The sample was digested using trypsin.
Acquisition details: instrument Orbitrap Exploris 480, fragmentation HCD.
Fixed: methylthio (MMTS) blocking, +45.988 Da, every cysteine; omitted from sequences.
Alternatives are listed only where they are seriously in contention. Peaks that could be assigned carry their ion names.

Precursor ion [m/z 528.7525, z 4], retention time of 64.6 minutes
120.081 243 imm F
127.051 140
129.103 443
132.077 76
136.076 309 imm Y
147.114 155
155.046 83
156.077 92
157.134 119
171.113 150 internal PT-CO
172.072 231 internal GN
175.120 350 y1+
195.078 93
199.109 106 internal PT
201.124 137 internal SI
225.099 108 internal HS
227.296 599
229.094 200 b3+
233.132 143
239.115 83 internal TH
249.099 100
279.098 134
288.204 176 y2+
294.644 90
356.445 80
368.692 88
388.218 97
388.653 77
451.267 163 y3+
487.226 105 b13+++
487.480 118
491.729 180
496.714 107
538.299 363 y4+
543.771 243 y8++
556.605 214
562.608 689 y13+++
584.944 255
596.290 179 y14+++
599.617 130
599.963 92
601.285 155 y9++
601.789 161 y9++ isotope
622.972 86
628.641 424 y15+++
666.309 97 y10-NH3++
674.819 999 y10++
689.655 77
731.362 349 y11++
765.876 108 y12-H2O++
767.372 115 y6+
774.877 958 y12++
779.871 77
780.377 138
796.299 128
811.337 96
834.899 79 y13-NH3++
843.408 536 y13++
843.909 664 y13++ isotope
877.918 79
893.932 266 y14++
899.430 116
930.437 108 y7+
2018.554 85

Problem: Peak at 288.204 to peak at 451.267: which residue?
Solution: Delta = 163.063; match: tyrosine (Y) (residue mass 163.063).

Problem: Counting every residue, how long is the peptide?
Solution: A total of 18 residues.

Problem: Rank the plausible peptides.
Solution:
- GGNPTHSIFDRYNDSYLR [98%]

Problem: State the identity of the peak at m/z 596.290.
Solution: The identity of the m/z 596.290 peak is y14+++: the last 14 residues (THSIFDRYNDSYLR), charge 3+.

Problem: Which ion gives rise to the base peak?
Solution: Ion y10++ is the peak at m/z 674.819: the last 10 residues (FDRYNDSYLR), charge 2+.

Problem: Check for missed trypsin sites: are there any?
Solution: missed=1; after R11.